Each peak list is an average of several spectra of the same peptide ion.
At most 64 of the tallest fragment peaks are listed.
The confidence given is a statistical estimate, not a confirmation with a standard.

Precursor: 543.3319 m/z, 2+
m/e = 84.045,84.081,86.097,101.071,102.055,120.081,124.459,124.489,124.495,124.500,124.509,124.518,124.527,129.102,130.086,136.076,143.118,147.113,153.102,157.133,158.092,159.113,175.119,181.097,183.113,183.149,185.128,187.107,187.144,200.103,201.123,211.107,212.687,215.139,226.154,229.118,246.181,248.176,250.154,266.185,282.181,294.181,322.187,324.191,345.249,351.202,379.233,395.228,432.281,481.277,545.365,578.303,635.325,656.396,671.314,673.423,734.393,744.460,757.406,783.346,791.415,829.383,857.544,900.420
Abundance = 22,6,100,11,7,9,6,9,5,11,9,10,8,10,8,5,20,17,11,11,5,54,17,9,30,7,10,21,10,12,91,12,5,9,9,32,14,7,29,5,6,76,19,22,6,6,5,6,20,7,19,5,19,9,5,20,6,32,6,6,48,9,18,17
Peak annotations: 84.045 Imm-E-H2O, 84.081 Imm-K-NH3, 86.097 Imm-L/I, 101.071 Imm-Q, 102.055 a1, 129.102 y1-H2O, 130.086 y1-NH3, 147.113 y1, 157.133 int. LA-CO, 159.113 int. SV-CO, 185.128 int. LA, 187.107 int. SV, 200.103 int. AQ, 201.123 a2, 211.107 b2-H2O, 229.118 b2, 246.181 y2, 324.191 b3-H2O, 345.249 y3, 395.228 b4-H2O, 432.281 y4, 545.365 y5, 656.396 y6-NH3, 673.423 y6, 744.460 y7, 857.544 y8
Candidate: EVLAQISVVK
Assignment confidence: confident
Modifications: none
Formula: C49H88N12O15
Share of listed intensity explained: 55%
Cleavages seen: 8 of 9
Order not fixed by the main ion series: E1-V2

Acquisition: Sampled organism(s): Escherichia coli. Fragmentation mode: HCD.